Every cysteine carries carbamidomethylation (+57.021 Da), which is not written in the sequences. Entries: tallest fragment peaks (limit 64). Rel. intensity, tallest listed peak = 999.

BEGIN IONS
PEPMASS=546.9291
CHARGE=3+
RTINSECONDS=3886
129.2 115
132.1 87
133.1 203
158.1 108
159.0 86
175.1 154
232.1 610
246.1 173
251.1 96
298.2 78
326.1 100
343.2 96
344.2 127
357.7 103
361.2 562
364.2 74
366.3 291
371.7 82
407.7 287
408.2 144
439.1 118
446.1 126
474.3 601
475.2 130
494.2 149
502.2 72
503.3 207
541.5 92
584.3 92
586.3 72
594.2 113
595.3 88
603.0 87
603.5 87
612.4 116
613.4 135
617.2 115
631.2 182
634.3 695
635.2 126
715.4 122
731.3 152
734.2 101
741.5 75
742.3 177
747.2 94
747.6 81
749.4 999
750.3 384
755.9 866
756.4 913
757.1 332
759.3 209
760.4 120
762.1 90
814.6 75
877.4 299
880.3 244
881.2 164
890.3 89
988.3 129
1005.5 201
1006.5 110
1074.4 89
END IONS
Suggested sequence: KPRETFMDCLEGR, firm
Chemical formula: C68H111N21O22S2
Backbone bonds with an ion: 9 of 12
Taxon: Mus musculus
Precursor neutral mass: 1637.765 Da
Order not fixed by the main ion series: P2-T5
Fragment matches:
mz,ion
175.1,y1
232.1,y2
361.2,y3
474.3,y4
634.3,y5
749.4,y6
880.3,y7
755.9,y12^2
612.4,b5
1005.5,b8
503.3,b8^2
158.1,y1-17
366.3,y6-18^2
364.2,b3-18
584.3,a5
494.2,b4-17 or b8-18^2
475.2,y4 iso1
635.2,y5 iso1
750.3,y6 iso1
881.2,y7 iso1
1006.5,b8 iso1

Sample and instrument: The sample was taken from Mus musculus. The protein sample was treated with trypsin for digestion. Fragment masses are of low resolution, good to about 0.5 m/z.